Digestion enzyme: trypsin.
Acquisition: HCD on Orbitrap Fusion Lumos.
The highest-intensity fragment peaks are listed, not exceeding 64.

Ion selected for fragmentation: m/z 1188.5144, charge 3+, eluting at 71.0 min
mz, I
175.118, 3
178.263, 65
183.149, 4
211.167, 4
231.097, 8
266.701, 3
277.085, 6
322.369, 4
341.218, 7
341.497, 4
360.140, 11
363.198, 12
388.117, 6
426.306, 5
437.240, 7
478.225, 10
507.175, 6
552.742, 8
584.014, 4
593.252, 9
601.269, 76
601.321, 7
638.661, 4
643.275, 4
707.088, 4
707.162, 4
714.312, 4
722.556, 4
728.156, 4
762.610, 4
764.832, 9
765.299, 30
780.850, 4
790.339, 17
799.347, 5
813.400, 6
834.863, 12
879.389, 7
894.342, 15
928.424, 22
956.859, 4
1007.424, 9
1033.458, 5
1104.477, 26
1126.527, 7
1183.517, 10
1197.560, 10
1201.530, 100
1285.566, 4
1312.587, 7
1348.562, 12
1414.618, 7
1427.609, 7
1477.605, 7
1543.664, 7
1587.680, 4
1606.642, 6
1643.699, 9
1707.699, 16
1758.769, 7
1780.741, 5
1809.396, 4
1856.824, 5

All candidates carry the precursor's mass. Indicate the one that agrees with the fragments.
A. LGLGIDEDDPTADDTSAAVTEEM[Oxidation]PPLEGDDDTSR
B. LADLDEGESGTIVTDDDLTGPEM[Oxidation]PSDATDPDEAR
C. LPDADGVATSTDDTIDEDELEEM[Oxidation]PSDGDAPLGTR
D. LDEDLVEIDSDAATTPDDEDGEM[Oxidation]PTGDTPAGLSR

Result: A, LGLGIDEDDPTADDTSAAVTEEM[Oxidation]PPLEGDDDTSR.

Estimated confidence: near certain, 99%
Annotation: 175.118: y1+, 231.097: int. TE, 277.085: int. EM[Oxidation], 341.218: b4+, 360.140: int. TEE, 363.198: y3+, 437.240: int. PPLE, 478.225: y4+, 507.175: int. TEEM[Oxidation], 552.742: y10++, 593.252: y5+, 601.269: y11++, 765.299: y7+, 813.400: b8+, 894.342: y8+, 928.424: b9+, 1007.424: y9+, 1104.477: y10+, 1126.527: b11+, 1183.517: y11-H2O+, 1197.560: b12+, 1201.530: y11+, 1312.587: b13+, 1348.562: y12+, 1427.609: b14+, 1477.605: y13+, 1606.642: y14+, 1643.699: y15-CH4SO+, 1707.699: y15+, 1856.824: b19+